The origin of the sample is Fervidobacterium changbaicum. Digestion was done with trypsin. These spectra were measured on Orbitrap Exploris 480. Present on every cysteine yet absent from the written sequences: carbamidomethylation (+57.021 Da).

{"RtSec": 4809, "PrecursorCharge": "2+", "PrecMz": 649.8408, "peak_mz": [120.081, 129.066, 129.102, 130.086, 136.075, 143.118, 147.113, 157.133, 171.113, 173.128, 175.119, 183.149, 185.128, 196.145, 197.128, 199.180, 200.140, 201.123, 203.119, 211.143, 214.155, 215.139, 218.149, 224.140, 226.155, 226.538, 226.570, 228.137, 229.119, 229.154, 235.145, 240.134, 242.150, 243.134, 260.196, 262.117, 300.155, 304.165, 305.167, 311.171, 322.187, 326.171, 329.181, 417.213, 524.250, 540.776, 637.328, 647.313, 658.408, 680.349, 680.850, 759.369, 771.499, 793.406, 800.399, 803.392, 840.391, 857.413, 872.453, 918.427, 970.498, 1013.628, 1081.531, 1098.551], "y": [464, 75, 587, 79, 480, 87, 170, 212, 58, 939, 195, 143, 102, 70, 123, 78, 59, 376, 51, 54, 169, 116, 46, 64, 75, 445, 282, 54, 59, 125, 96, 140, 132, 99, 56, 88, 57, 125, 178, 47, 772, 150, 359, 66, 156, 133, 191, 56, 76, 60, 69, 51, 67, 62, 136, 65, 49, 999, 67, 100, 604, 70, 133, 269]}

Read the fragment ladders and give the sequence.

For precursor m/z 649.8408 and charge 2+: neutral mass 1297.667 Da.

y ions in order from the C-terminus, measured from water plus a proton (19.018):
y1 175.119: +156.101 = R
y2 322.187: +147.068 = F
y4 524.250: +202.063 = a gap that may be A + M, or D + S (this step gives no order)
y5 637.328: +113.078 = L/I
y6 800.399: +163.071 = Y
y7 857.413: +57.014 = G
y8 970.498: +113.085 = L/I
y9 1098.551: +128.053 = Q
What is left from the last y ion to MH+: 200.12 = a gap that may be L/I + S, or T + V (this step gives no order)

b fragments, read from the N-terminus, starting with one proton (1.007):
b2 201.123: +200.116 = a gap that may be L/I + S, or T + V (this step gives no order)
b3 329.181: +128.058 = Q

So far the sequence reads <200.116>QLGYL<202.063>FR, with masses in place of the unread parts. Read L as L or I.

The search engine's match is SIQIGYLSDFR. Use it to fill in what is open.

SI accounts for the 200.116 gap (calc. 200.116).
SD accounts for the 202.063 gap (calc. 202.059).
Calculated mass 1297.667 Da; observed 1297.667 Da.

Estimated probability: 0.99
Fragment matches: 120.081 imm. F, 136.075 imm. Y, 143.118 int IG-CO, 171.113 int IG, 173.128 a2, 175.119 y1, 201.123 b2, 214.155 int IQ-CO, 242.150 int IQ, 311.171 b3-H2O, 322.187 y2, 329.181 b3, 524.250 y4, 540.776 y9-H2O++, 637.328 y5, 800.399 y6, 840.391 y7-NH3, 857.413 y7, 970.498 y8, 1081.531 y9-NH3, 1098.551 y9